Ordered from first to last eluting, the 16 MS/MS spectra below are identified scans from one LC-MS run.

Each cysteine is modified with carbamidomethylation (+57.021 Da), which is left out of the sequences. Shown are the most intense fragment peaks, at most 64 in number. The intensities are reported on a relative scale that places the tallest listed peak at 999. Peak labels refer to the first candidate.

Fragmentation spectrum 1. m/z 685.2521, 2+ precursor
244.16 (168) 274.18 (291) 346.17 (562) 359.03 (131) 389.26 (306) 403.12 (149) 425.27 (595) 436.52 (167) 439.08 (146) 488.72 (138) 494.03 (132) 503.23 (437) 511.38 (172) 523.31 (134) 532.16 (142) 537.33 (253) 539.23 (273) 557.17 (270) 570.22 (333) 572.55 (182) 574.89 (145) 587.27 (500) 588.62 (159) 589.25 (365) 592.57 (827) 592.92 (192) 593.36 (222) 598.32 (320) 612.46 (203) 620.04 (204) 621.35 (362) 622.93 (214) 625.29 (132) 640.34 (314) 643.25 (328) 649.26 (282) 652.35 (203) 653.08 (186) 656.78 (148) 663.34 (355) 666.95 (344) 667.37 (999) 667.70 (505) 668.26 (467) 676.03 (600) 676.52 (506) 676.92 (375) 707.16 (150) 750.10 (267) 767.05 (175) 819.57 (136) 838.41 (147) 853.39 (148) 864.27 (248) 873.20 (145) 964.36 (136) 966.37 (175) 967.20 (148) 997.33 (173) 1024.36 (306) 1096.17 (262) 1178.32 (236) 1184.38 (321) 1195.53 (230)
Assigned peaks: 274.18 [y2], 389.26 [y3], 503.23 [y4], 663.34 [y5], 864.27 [y7], 1024.36 [y8], 1184.38 [y9], 592.57 [y9++], 656.78 [y10++], 346.17 [b3], 620.04 [b5], 707.16 [b6], 1195.53 [b10], 964.36 [b8-NH3], 1178.32 [b10-NH3], 676.03 [parent-H2O++]
Candidates, best first:
#1 GQCCNSCNDVR	99%
Formula: C48H80N20O21S3; Theoretical neutral mass: 1368.4969 Da; Matched intensity: 30%; Protein match: Endoplasmic reticulum vesicle transporter C-terminal domain-containing protein (AB1Y20_021976, A0AB34JHL6)

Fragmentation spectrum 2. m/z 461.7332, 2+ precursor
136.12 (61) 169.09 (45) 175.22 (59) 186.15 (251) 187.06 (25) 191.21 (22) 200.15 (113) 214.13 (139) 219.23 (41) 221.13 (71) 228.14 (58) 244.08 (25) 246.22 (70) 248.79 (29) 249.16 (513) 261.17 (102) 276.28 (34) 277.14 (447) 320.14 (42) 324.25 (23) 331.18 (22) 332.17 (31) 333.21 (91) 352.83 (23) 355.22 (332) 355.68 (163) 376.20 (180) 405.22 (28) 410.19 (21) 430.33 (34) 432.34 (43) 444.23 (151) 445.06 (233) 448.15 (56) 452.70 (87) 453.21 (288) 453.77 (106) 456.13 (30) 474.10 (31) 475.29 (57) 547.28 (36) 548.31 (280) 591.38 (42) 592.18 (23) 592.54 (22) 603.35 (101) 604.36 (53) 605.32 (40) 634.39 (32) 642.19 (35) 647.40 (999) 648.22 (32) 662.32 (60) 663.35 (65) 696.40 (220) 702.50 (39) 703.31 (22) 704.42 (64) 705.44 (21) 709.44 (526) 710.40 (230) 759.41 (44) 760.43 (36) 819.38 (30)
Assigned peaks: 261.17 [y2], 376.20 [y3], 475.29 [y4], 603.35 [y5], 702.50 [y6], 221.13 [b2], 320.14 [b3], 448.15 [b4], 547.28 [b5], 662.32 [b6], 430.33 [b4-H2O], 452.70 [parent-H2O++], 604.36 [y5 iso1], 703.31 [y6 iso1]
Candidates, best first:
#1 YGVQVDNK	90%
Formula: C40H63N11O14; Theoretical neutral mass: 921.4556 Da; Matched intensity: 13%; Protein match: cellulose 1,4-beta-cellobiosidase (non-reducing end) (AB1Y20_001061, A0AB34K770)

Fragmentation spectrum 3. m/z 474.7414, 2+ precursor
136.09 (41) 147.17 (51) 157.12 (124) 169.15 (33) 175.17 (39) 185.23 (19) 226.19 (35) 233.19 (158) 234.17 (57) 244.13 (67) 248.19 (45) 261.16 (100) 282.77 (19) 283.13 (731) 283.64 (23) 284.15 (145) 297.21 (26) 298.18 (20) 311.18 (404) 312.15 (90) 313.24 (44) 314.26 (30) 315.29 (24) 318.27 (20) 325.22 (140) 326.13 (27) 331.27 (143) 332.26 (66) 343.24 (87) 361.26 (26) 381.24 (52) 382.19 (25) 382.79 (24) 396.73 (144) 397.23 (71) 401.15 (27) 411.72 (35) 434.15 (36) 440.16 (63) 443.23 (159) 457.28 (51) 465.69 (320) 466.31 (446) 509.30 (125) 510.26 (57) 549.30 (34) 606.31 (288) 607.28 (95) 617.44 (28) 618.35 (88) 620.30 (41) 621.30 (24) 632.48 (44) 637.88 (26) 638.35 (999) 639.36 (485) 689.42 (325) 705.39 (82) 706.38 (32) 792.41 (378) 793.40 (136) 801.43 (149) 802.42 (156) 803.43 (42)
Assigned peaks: 147.17 [y1], 434.15 [y4], 549.30 [y5], 606.31 [y6], 705.39 [y7], 792.41 [y8], 396.73 [y8++], 157.12 [b2], 244.13 [b3], 343.24 [b4], 802.42 [b9], 226.19 [b3-H2O], 325.22 [b4-H2O], 618.35 [a7], 465.69 [parent-H2O++], 607.28 [y6 iso1], 706.38 [y7 iso1], 793.40 [y8 iso1], 803.43 [b9 iso1]
Candidates, best first:
#1 GVSVGDMGVK	99%
Formula: C39H69N11O14S; Theoretical neutral mass: 947.4746 Da; Matched intensity: 29%; Protein match: Acyl-CoA oxidase/dehydrogenase middle domain-containing protein (AB1Y20_018283, A0AB34JNF1)

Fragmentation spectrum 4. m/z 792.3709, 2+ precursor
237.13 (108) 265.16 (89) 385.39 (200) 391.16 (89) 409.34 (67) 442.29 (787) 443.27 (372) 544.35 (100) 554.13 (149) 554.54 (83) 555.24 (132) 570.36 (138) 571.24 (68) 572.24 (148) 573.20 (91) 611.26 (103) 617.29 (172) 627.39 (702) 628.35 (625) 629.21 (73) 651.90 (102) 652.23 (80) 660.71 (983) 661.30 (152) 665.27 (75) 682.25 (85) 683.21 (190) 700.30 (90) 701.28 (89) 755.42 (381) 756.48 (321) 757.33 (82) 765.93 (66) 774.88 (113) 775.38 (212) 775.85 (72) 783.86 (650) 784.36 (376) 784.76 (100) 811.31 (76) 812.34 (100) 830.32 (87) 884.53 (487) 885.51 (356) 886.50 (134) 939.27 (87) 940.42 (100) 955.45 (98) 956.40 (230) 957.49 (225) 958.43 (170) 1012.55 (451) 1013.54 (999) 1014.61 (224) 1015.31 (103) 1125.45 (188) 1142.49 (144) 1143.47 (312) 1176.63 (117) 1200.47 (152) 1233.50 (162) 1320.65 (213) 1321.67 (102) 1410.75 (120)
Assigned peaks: 385.39 [y3], 442.29 [y4], 570.36 [y5], 627.39 [y6], 755.42 [y7], 884.53 [y8], 955.45 [y9], 1012.55 [y10], 660.71 [y13++], 265.16 [b2], 409.34 [b4], 572.24 [b5], 700.30 [b7], 957.49 [b9], 1142.49 [b11], 391.16 [b4-H2O], 611.26 [b6-H2O], 682.25 [b7-H2O], 811.31 [b8-H2O], 940.42 [b9-NH3], 1125.45 [b11-NH3], 237.13 [a2], 544.35 [a5], 571.24 [y5 iso1], 885.51 [y8 iso1], 958.43 [b9 iso1]
Candidates, best first:
#1 TYSGYGAEQGQGPLR	99%
Formula: C68H102N20O24; Theoretical neutral mass: 1582.7376 Da; Matched intensity: 46%; Protein match: Aminotransferase class I/classII large domain-containing protein (AB1Y20_015274, A0AB34JX97)

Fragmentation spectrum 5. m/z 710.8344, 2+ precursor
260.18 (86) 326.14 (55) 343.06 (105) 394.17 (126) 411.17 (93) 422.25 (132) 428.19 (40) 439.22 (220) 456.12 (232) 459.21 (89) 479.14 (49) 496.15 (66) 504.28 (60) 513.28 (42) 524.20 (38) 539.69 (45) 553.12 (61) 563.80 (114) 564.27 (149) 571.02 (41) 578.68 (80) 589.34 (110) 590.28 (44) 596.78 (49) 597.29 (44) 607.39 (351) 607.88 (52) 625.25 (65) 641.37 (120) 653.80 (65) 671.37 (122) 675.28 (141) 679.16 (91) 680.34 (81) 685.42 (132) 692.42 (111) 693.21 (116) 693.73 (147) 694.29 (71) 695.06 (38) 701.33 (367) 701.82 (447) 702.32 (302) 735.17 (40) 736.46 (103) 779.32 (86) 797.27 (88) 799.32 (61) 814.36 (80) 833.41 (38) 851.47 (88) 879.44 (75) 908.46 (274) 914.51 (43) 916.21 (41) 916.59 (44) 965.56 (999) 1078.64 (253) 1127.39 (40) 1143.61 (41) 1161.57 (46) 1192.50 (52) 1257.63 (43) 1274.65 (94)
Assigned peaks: 260.18 [y2], 607.39 [y5], 736.46 [y6], 851.47 [y7], 908.46 [y8], 965.56 [y9], 1078.64 [y10], 596.78 [y11++], 653.80 [y13++], 343.06 [b4], 513.28 [b6], 685.42 [b8], 814.36 [b9], 1161.57 [b12], 1274.65 [b13], 589.34 [y5-H2O], 833.41 [y7-H2O], 326.14 [b4-NH3], 439.22 [b5-NH3], 496.15 [b6-NH3], 1143.61 [b12-H2O], 1257.63 [b13-NH3], 428.19 [a5], 701.82 [parent-H2O++], 590.28 [y5-H2O iso1]
Candidates, best first:
#1 NGGNLGGDEPSYLK	99%
Formula: C60H93N17O23; Theoretical neutral mass: 1419.6630 Da; Matched intensity: 51%; Protein match: Protochlorophyllide reductase (AB1Y20_022250, A0AB34JIZ8)

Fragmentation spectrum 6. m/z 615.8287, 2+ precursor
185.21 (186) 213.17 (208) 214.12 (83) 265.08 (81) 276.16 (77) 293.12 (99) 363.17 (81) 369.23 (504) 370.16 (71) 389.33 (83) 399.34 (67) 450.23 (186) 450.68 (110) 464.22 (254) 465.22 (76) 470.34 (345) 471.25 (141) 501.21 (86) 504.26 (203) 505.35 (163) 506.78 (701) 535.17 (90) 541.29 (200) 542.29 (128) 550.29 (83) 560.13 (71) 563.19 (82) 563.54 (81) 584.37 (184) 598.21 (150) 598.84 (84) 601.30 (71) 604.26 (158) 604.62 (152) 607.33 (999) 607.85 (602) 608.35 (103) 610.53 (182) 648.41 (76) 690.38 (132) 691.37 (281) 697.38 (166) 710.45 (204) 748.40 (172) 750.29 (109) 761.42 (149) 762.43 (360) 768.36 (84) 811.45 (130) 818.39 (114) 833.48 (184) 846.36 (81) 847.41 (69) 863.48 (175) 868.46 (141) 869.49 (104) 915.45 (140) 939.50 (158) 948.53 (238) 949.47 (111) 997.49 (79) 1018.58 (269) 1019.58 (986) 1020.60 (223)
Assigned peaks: 276.16 [y2], 389.33 [y3], 504.26 [y4], 690.38 [y6], 761.42 [y7], 1018.58 [y10], 213.17 [b2], 399.34 [b4], 470.34 [b5], 541.29 [b6], 185.21 [a2], 471.25 [b5 iso1]
Candidates, best first:
#1 LVADAASVDLEK	99%
Formula: C53H91N13O20; Theoretical neutral mass: 1229.6503 Da; Matched intensity: 17%; Protein match: Rab-GAP TBC domain-containing protein (AB1Y20_005406, A0AB34J659)

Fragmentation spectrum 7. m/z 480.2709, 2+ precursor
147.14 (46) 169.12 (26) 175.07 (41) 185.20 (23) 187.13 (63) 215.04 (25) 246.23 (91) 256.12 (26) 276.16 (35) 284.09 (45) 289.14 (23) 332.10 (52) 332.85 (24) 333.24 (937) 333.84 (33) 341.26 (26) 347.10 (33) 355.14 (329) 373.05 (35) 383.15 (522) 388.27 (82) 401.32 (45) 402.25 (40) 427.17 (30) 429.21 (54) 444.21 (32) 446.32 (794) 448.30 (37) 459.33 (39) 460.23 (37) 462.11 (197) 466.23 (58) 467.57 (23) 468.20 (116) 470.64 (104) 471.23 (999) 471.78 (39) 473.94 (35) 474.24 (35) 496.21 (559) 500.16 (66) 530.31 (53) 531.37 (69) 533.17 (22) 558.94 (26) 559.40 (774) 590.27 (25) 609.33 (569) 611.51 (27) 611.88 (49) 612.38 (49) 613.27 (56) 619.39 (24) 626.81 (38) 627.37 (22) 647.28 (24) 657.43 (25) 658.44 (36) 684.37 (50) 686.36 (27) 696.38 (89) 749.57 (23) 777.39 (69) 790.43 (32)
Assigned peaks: 147.14 [y1], 246.23 [y2], 333.24 [y3], 446.32 [y4], 559.40 [y5], 658.44 [y6], 187.13 [b2], 401.32 [b4], 627.37 [b6], 169.12 [b2-H2O], 284.09 [b3-H2O], 383.15 [b4-H2O], 496.21 [b5-H2O], 609.33 [b6-H2O], 696.38 [b7-H2O], 471.23 [parent-H2O++]
Candidates, best first:
#1 EGDVLLSVK	99%
Formula: C42H74N10O15; Theoretical neutral mass: 958.5335 Da; Matched intensity: 70%; Protein match: Calmodulin (AB1Y20_022255, A0AB34JFT2)

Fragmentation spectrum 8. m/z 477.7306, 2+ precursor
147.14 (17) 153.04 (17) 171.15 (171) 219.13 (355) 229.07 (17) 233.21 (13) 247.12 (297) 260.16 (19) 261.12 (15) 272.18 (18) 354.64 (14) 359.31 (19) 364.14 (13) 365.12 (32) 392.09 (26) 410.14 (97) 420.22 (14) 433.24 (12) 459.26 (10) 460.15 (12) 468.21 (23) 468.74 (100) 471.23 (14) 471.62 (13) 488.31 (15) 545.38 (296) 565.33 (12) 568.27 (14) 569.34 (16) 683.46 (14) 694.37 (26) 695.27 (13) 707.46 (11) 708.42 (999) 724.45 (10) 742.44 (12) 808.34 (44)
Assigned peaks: 545.38 [y5], 708.42 [y6], 247.12 [b2], 410.14 [b3], 808.34 [b7], 392.09 [b3-H2O], 219.13 [a2], 468.74 [parent-H2O++]
Candidates, best first:
#1 DMYGEVLK	99%
Formula: C42H67N9O14S; Theoretical neutral mass: 953.4528 Da; Matched intensity: 78%; Protein match: Acetyl-CoA carboxylase (AB1Y20_014521, A0AB34IBJ9)

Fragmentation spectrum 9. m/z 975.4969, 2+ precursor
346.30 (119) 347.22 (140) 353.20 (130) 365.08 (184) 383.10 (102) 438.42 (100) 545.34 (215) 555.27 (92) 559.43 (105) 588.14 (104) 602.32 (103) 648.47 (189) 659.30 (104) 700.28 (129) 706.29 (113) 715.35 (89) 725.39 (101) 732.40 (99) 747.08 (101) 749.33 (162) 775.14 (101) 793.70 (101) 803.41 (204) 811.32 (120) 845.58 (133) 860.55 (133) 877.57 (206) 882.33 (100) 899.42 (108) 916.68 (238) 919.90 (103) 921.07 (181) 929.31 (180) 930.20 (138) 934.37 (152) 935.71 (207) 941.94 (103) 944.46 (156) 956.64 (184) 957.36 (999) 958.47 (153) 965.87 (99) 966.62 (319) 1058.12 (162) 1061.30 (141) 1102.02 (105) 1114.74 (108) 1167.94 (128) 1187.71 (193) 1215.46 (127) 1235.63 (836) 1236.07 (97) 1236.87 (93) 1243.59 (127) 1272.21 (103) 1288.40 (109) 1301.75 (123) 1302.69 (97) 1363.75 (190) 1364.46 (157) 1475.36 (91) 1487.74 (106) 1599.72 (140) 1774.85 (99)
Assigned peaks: 648.47 [y6], 877.57 [y8], 1235.63 [y11], 1363.75 [y12], 715.35 [b7], 1187.71 [b11], 347.22 [y3-H2O], 860.55 [y8-NH3], 559.43 [y5-H2O or a6], 966.62 [parent-H2O++]
Candidates, best first:
#1 ADTLSVKPTCNDAVLFAK	90%
Formula: C85H140N22O28S; Theoretical neutral mass: 1948.9928 Da; Matched intensity: 23%; Protein match: Uncharacterized protein (AB1Y20_009548, A0AB34K6T9)

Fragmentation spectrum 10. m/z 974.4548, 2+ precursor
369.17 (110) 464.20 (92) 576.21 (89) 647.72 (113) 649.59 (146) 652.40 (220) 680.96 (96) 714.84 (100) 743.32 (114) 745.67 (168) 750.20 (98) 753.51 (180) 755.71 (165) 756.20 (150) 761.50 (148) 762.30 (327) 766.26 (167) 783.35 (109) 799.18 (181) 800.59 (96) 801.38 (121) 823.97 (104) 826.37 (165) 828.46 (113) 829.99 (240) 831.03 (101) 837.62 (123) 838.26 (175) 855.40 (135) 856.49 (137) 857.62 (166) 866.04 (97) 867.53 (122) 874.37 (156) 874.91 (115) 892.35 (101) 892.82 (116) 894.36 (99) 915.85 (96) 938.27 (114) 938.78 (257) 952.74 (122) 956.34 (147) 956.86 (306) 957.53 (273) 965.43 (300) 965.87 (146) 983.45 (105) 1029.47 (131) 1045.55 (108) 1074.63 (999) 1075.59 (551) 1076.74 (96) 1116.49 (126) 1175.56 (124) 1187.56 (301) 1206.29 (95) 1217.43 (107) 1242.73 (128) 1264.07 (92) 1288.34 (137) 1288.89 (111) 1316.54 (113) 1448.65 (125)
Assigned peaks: 762.30 [y7], 1074.63 [y10], 1187.56 [y11], 1448.65 [y13], 761.50 [b6], 874.37 [b7], 369.17 [b3-H2O], 743.32 [b6-H2O], 856.49 [b7-H2O], 965.43 [parent-H2O++], 1075.59 [y10 iso1]
Candidates, best first:
#1 EAWLCTLPSQDVGNTEK	90%
Formula: C83H130N22O30S; Theoretical neutral mass: 1946.9044 Da; Matched intensity: 31%; Protein match: Nudix hydrolase domain-containing protein (AB1Y20_009399, A0AB34K1I1)

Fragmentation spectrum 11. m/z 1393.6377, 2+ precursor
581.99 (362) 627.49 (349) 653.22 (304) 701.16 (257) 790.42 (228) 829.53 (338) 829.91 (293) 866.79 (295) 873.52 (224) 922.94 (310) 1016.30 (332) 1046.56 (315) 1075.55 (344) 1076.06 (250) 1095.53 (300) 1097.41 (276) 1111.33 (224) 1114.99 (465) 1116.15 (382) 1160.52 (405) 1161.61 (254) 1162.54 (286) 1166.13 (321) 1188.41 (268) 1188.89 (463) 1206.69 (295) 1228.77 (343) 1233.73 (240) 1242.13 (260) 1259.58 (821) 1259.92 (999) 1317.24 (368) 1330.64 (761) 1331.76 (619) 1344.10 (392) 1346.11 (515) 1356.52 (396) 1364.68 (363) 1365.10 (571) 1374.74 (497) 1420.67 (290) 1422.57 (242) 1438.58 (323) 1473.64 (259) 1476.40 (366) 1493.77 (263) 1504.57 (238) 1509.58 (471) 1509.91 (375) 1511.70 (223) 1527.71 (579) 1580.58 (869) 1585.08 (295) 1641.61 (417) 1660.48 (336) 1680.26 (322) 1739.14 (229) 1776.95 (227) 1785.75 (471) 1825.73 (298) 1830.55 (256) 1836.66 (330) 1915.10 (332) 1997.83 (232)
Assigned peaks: 1162.54 [y10], 1259.58 [y11], 1330.64 [y12], 1493.77 [y13], 1580.58 [y14], 829.53 [b9], 1206.69 [b12], 1527.71 [b15], 1997.83 [b19], 1825.73 [y16-NH3], 1331.76 [y12 iso1]
Candidates, best first:
#1 LGTITSQGADVYSYAPEEDTEVTDPK	90%
Formula: C120H184N28O48; Theoretical neutral mass: 2785.2818 Da; Matched intensity: 23%; Protein match: Ubiquitin carboxyl-terminal hydrolase (AB1Y20_001974, A0AB34J9S7)

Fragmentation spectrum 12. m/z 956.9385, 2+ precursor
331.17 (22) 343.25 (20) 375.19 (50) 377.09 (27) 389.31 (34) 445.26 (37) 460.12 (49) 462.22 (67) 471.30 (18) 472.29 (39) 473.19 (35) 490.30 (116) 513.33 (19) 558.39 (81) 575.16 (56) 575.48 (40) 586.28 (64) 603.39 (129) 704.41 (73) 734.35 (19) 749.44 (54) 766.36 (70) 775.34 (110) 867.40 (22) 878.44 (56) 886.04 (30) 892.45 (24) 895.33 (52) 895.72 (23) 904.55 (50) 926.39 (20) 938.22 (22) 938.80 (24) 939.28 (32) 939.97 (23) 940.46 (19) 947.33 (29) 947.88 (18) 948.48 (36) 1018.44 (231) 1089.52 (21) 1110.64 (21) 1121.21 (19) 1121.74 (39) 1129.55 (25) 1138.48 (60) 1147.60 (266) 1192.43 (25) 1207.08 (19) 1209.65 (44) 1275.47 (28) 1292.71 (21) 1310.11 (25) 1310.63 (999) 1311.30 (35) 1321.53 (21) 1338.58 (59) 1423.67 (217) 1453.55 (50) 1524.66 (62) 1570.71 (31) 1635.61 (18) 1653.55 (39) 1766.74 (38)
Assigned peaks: 389.31 [y3], 460.12 [y4], 704.41 [y6], 775.34 [y7], 904.55 [y8], 1018.44 [y9], 1147.60 [y10], 1310.63 [y11], 1423.67 [y12], 1570.71 [y13], 343.25 [b3], 490.30 [b4], 603.39 [b5], 766.36 [b6], 895.33 [b7], 1138.48 [b9], 1209.65 [b10], 1338.58 [b11], 1453.55 [b12], 1524.66 [b13], 1653.55 [b14], 1766.74 [b15], 558.39 [y5-NH3], 1129.55 [y10-H2O], 1292.71 [y11-H2O], 472.29 [b4-H2O], 586.28 [b5-NH3], 749.44 [b6-NH3], 878.44 [b7-NH3], 1192.43 [b10-NH3], 1321.53 [b11-NH3], 1635.61 [b14-H2O], 462.22 [a4], 867.40 [a7]
Candidates, best first:
#1 LDNFIYENEAEDAELK	99%
Formula: C84H125N19O32; Theoretical neutral mass: 1911.8738 Da; Matched intensity: 80%; Protein match: Non-specific serine/threonine protein kinase (AB1Y20_001967, A0AB34J833)

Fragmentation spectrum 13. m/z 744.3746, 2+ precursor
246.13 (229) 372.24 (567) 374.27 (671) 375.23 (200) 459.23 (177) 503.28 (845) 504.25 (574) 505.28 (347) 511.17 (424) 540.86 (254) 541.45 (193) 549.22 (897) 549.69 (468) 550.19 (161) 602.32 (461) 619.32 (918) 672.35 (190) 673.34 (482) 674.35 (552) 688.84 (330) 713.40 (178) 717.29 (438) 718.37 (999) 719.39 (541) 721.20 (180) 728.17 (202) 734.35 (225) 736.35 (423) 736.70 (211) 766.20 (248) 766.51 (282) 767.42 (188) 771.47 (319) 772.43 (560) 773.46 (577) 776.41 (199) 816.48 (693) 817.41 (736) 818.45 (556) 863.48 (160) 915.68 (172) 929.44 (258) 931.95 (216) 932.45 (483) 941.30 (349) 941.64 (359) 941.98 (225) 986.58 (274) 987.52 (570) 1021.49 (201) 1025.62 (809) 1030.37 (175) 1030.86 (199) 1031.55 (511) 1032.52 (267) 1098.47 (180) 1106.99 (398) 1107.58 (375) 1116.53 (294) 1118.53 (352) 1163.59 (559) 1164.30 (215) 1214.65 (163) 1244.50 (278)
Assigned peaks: 246.13 [y2], 374.27 [y3], 503.28 [y4], 602.32 [y5], 717.29 [y6], 816.48 [y7], 672.35 [b7], 771.47 [b8], 1214.65 [a12], 375.23 [y3 iso1]
Candidates, best first:
#1 GGVIMDVVDVEQAR	90%
Formula: C62H106N18O22S; Theoretical neutral mass: 1486.7450 Da; Matched intensity: 17%; Protein match: pyridoxal 5'-phosphate synthase (glutamine hydrolyzing) (AB1Y20_006177, A0AB34J3T8)

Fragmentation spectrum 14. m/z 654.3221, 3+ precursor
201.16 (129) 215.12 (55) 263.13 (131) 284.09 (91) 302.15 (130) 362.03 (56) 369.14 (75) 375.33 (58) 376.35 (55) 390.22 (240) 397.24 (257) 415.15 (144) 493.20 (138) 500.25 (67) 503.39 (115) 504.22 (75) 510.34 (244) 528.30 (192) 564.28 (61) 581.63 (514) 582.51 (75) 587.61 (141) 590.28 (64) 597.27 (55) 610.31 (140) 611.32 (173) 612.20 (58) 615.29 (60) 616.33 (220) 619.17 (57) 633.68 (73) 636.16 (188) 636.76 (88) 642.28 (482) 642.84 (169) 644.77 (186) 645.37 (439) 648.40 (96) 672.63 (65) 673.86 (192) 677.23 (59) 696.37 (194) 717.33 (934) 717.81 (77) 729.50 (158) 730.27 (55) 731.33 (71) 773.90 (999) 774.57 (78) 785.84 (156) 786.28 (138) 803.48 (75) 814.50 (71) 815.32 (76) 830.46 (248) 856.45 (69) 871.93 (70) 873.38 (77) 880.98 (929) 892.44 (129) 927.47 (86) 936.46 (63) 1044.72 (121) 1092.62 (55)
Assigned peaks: 616.33 [y11++], 673.86 [y12++], 717.33 [y13++], 773.90 [y14++], 830.46 [y15++], 880.98 [y16++], 201.16 [b2], 302.15 [b3], 415.15 [b4], 528.30 [b5], 615.29 [b6], 581.63 [b12++], 284.09 [b3-H2O], 397.24 [b4-H2O], 510.34 [b5-H2O], 597.27 [b6-H2O], 587.61 [y10++ or y16+++], 648.40 [parent-H2O+++]
Candidates, best first:
#1 AETLLSDGTADSLLFDHR	90%
Formula: C84H133N23O31; Theoretical neutral mass: 1959.9538 Da; Matched intensity: 51%; Protein match: UDP-glucose:glycoprotein glucosyltransferase (AB1Y20_009863, A0AB34K764)

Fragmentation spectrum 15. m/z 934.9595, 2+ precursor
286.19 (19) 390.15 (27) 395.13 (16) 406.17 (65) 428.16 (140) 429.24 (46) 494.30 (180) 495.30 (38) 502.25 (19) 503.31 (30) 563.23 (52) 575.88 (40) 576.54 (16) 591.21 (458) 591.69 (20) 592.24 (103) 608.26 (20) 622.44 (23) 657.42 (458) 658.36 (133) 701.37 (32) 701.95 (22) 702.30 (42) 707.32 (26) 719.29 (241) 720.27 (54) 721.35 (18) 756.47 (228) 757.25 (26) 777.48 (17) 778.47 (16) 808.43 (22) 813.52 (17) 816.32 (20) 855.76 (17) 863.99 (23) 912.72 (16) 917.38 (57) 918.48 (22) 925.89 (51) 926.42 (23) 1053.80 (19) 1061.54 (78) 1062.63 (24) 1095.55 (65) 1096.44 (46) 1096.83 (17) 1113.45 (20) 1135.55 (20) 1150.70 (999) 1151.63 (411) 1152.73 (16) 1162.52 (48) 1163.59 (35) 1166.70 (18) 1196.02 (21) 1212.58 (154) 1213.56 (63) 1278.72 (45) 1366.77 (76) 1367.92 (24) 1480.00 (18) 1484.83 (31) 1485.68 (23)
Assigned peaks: 1061.54 [y9], 1366.77 [y12], 390.15 [b3], 503.31 [b4], 808.43 [b7], 925.89 [parent-H2O++], 1062.63 [y9 iso1], 1367.92 [y12 iso1]
Candidates, best first:
#1 M[Oxidation]EILGFTPEQQASVFR	90%
Formula: C83H129N21O26S; Theoretical neutral mass: 1867.9138 Da; Matched intensity: 6%; Protein match: Uncharacterized protein (AB1Y20_023197, A0AB34JER7)

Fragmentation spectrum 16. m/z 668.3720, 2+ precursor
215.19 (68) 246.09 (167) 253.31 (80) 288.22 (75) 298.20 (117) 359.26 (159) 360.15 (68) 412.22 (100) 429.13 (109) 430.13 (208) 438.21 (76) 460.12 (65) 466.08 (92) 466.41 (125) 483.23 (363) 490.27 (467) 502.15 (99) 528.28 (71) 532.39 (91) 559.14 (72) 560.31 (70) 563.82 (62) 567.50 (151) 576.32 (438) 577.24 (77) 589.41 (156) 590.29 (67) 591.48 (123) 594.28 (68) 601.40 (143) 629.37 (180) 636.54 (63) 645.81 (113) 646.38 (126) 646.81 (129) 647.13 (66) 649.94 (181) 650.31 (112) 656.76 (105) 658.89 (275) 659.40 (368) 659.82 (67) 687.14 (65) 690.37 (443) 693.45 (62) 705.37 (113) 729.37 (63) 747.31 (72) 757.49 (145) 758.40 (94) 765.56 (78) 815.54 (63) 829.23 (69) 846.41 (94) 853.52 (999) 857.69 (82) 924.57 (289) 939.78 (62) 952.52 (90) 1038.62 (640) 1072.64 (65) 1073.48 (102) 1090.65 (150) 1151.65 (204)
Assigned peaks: 246.09 [y2], 359.26 [y3], 490.27 [y4], 589.41 [y5], 690.37 [y6], 853.52 [y7], 924.57 [y8], 1038.62 [y9], 1151.65 [y10], 576.32 [y10++], 298.20 [b3], 412.22 [b4], 483.23 [b5], 646.38 [b6], 747.31 [b7], 846.41 [b8], 1090.65 [b10], 567.50 [y10-H2O++], 466.41 [b5-NH3], 629.37 [b6-NH3], 729.37 [b7-H2O], 1072.64 [b10-H2O], 659.40 [parent-H2O++], 590.29 [y5 iso1]
Candidates, best first:
#1 ALLNAYTVMLAR	99%
Formula: C60H102N16O16S; Theoretical neutral mass: 1334.7380 Da; Matched intensity: 61%; Protein match: Uncharacterized protein (AB1Y20_005519, A0AB34J7G5)

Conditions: Sample species: Prymnesium parvum. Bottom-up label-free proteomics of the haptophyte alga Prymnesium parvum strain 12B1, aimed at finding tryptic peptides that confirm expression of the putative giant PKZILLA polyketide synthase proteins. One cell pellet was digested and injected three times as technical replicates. Sample details: strain: 12B1; material: lyophilized cell pellet; extract: tryptic peptides (urea/SDS lysate). Protease: trypsin. How were the spectra acquired? On Orbitrap Fusion, using CID. Low-resolution MS/MS; allow 0.5 m/z on fragment masses.